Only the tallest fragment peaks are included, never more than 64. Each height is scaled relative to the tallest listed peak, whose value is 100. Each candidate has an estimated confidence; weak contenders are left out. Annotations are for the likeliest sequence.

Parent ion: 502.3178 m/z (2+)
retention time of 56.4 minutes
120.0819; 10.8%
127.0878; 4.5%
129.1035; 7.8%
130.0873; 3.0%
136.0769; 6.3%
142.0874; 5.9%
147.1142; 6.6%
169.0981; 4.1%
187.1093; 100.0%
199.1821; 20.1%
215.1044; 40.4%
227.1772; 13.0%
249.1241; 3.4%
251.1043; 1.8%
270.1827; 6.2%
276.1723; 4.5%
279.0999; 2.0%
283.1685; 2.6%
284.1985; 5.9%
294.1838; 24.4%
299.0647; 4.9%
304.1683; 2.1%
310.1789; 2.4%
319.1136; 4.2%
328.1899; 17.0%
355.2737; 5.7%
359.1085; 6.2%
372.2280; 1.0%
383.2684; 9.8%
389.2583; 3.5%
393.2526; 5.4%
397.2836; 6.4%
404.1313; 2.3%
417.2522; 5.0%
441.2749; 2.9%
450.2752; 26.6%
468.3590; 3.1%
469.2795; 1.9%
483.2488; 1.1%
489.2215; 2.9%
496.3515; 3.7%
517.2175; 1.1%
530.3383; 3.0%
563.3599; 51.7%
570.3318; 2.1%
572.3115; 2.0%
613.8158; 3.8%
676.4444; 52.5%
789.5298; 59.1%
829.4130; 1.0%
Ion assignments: 120.0819 Imm-F, 129.1035 y1-H2O, 130.0873 y1-NH3, 147.1142 y1, 187.1093 a2, 199.1821 internal II-CO, 215.1044 b2, 227.1772 internal II, 270.1827 internal IGV, 276.1723 y2-H2O, 284.1985 internal IIG, 294.1838 y2, 304.1683 internal GVF, 310.1789 b3-H2O, 328.1899 b3, 383.2684 internal IIGV, 393.2526 y3, 397.2836 internal IIIG, 417.2522 internal IGVF, 441.2749 b4, 450.2752 y4, 563.3599 y5, 676.4444 y6, 789.5298 y7
Interpretation: DVIIIGVFK - very high
Calculated monoisotopic mass: 1002.6114 Da
Precursor mass error: +9.6 ppm
Share of listed intensity explained: 85%
Bond coverage: 7 of 8
Neutral mass: 1002.621 Da
Order not fixed by the main ion series: D1-V2

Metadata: Derived from Homo sapiens. Note that fragmentation was by HCD.